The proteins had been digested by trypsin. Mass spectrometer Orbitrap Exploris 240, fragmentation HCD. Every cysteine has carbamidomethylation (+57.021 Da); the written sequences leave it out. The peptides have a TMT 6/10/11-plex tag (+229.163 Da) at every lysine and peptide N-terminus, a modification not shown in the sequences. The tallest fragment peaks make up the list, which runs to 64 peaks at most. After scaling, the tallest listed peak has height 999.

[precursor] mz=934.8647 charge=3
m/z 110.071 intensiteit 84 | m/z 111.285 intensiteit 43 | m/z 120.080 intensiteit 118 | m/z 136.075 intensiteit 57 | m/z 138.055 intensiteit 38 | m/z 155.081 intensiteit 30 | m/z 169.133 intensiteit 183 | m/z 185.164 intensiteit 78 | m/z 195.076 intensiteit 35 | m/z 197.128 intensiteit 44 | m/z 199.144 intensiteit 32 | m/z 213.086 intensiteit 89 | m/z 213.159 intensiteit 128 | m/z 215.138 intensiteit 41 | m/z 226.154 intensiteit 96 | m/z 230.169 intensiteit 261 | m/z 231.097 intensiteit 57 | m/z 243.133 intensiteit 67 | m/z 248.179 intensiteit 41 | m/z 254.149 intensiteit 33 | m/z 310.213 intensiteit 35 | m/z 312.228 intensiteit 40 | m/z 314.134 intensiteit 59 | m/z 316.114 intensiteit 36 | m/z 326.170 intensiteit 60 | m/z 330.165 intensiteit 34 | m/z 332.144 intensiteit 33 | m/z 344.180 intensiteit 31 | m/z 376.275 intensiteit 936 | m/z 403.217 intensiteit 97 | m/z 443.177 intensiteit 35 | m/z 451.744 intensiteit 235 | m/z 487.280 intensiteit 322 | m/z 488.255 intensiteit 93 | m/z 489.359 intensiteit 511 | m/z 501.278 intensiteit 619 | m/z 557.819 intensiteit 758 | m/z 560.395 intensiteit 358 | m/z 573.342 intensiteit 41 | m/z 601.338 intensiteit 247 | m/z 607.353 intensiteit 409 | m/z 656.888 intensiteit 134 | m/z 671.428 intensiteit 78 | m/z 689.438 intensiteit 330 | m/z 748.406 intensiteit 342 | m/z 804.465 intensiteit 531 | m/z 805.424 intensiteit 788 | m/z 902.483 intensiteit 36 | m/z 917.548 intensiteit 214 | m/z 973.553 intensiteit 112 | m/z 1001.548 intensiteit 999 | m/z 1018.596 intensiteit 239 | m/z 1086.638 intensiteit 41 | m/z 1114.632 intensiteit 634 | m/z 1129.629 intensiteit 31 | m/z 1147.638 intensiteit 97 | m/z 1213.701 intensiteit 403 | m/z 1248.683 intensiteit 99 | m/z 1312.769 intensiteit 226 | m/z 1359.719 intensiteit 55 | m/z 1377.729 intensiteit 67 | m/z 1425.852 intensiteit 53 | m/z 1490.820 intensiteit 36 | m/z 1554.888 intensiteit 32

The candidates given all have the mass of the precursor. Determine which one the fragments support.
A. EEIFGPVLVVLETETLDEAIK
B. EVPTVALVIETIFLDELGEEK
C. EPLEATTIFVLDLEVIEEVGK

Answer A: EEIFGPVLVVLETETLDEAIK. Totals of matched b and y ions: 22 for A, 2 for B and 1 for C.

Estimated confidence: almost certain, 99%
Fragment matches: 1001.548 b7, 376.275 y1, 805.424 b5, 1114.632 b8, 804.465 y5, 489.359 y2, 1213.701 b9, 560.395 y3, 748.406 b4, 689.438 y4, 230.169 whole tag, 601.338 b3, 1018.596 y7, 1312.769 b10, 917.548 y6, 169.133 PV-CO internal, 213.159 VL internal, 120.080 imm F, 973.553 a7, 1248.683 y9, 1147.638 y8, 488.255 b2, 213.086 ET-H2O internal, 185.164 VL-CO internal, 671.428 y4-H2O, 243.133 EI internal, 1377.729 y10, 326.170 LET-H2O internal, 314.134 TET-H2O internal, 231.097 ET internal, 1359.719 y10-H2O, 1425.852 b11, 197.128 PV internal, 215.138 TL internal, 573.342 a3, 1086.638 a8, 312.228 VLV internal, 316.114 DEA internal, 1490.820 y11, 902.483 b6, 310.213 PVL internal, 330.165 TLD internal, 254.149 GPV internal, 332.144 TET internal, 199.144 VV internal, 1554.888 b12, 344.180 LET internal, 1129.629 y8-H2O, 155.081 GP internal